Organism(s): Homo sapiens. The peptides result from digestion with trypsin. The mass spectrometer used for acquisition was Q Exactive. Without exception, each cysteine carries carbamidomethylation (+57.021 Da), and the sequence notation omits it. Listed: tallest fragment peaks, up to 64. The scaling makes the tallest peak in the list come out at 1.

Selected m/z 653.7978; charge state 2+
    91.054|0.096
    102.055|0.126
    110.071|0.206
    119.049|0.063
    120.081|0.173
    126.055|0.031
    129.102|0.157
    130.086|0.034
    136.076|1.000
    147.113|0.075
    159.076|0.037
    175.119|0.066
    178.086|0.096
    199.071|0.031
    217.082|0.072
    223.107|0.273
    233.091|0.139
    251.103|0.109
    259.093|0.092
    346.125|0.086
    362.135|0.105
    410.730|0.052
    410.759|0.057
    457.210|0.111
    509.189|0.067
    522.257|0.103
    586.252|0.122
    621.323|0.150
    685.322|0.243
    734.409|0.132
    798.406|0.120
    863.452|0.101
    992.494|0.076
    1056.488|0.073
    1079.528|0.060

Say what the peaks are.
136.076 (Imm-Y), 223.107 (a2+), 685.322 (y5+), 129.102 (y1-H2O+), 621.323 (y5-CH4SO+), 233.091 (b2-H2O+), 734.409 (y6-CH4SO+), 102.055 (Imm-E), 586.252 (y4+), 798.406 (y6+), 457.210 (y3+), 251.103 (b2+), 362.135 (b3-H2O+), 522.257 (y4-CH4SO+), 863.452 (y7-CH4SO+), 259.093 (internal-EE), 346.125 (internal-SEE), 992.494 (y8-CH4SO+), 147.113 (y1+), 1056.488 (y8+), 217.082 (internal-SE), 509.189 (b4+), 1079.528 (y9-CH4SO+), 130.086 (y1-NH3+), 199.071 (internal-SE-H2O)

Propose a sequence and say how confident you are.
1. YSEEIVEM(ox)YK - near certain, 99%

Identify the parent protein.
Myosin-9 (MYH9, P35579), residues 130 to 139.

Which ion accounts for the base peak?
m/z 136.076 represents Imm-Y, namely the immonium ion of tyrosine.